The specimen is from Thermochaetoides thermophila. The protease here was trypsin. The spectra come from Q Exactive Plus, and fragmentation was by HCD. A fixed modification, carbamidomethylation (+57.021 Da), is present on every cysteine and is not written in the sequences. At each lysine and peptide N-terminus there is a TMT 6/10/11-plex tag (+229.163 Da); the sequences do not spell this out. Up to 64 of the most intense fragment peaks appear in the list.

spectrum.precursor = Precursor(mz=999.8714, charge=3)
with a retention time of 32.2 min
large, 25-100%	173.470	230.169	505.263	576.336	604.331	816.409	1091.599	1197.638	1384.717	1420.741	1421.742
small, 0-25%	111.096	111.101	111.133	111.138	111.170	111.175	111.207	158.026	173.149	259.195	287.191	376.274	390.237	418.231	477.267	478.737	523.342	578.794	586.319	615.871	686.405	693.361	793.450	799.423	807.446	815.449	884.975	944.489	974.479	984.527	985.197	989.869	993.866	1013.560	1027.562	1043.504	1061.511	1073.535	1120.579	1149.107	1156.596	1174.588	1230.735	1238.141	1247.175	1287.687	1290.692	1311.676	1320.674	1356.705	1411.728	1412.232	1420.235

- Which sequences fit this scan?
  GMSVPDSASLLLGRPLTEEEYFK (confident)

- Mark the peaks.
  y1 (376.274); y2 (523.342); y3 (686.405); y4 (815.449); y5 (944.489); y6 (1073.535); y9 (1384.717); y11^2 (799.423); y17^2 (1091.599); y18^2 (1149.107); y19^2 (1197.638); y20^2 (1247.175); y21^2 (1290.692); b1 (287.191); b2 (418.231); b3 (505.263); b4 (604.331); b6 (816.409); b8 (974.479); b9 (1061.511); b10 (1174.588); b11 (1287.687); b14^2 (807.446); b18^2 (1027.562); b20^2 (1156.596); b21^2 (1238.141); b22^2 (1311.676); y7-H2O^2 (578.794); b4-H2O (586.319); b9-H2O (1043.504); a1 (259.195); a2 (390.237); a3 (477.267); a4 (576.336); parent-H2O^3 (993.866); whole tag (230.169)